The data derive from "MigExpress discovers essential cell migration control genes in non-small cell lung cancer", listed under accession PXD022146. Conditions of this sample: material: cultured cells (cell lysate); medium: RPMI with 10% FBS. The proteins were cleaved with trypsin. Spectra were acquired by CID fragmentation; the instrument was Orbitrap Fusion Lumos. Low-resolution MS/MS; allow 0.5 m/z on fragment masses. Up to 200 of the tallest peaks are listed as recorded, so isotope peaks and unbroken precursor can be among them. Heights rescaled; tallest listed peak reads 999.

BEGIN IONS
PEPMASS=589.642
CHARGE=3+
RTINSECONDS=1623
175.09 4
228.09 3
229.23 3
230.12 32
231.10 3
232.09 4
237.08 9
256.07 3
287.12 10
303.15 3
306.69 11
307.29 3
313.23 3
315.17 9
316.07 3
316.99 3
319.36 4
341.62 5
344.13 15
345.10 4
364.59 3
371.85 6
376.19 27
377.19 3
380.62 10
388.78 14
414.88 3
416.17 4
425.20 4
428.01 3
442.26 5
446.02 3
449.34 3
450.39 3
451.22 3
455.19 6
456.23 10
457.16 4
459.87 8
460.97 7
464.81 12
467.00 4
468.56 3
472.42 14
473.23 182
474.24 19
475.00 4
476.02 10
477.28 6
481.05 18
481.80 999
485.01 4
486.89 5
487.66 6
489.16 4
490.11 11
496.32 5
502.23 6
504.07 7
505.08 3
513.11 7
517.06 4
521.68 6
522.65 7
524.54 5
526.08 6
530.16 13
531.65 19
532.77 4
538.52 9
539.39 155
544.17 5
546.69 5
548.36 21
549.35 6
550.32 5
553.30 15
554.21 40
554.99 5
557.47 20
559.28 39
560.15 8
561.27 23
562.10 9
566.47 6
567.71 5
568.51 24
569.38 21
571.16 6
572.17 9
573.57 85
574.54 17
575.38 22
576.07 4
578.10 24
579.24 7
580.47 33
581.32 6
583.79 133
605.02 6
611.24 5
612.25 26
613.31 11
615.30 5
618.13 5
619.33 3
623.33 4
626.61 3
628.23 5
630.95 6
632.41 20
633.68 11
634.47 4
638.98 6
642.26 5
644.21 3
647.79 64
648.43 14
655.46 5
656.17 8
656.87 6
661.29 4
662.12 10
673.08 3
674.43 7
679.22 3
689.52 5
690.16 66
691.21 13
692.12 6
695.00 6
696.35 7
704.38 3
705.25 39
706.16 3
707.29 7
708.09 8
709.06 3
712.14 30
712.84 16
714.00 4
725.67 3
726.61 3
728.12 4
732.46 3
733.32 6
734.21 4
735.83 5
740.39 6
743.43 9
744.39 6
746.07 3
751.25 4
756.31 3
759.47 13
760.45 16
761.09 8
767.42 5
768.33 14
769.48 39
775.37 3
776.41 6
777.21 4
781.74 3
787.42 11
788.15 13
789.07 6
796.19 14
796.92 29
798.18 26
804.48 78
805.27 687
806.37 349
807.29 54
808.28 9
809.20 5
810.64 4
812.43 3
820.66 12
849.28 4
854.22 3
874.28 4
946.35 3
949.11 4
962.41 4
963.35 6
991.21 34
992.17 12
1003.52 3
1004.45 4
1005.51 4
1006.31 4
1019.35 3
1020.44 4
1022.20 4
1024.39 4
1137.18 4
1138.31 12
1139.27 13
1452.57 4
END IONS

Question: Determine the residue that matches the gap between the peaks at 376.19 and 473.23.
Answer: Here the gap is 97.04, a match for proline (P) with its residue mass of 97.05.

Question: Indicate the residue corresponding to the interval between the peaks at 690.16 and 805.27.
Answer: Difference 115.11, in line with aspartate (D) (residue mass 115.03).

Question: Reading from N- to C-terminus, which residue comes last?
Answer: Residue: lysine (K).

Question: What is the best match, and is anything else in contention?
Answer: (tmt)-NC(cam)GEDWFRPK(tmt) - 99%

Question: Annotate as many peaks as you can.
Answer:
y1: 376.19
y2: 473.23
y5(2+): 481.80
y6(2+): 539.39
y8(2+): 632.41
y9(2+): 712.14
b3: 561.27
b4: 690.16
b5: 805.27
b6: 991.21
b8(2+): 647.79
y3-NH3: 612.25
p-H2O(3+): 583.79
y1 isotope: 377.19
y2 isotope: 474.24
b3 isotope: 562.10
y3-NH3 isotope: 613.31
b4 isotope: 691.21
b5 isotope: 806.37
b6 isotope: 992.17

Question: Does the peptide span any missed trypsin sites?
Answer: Zero.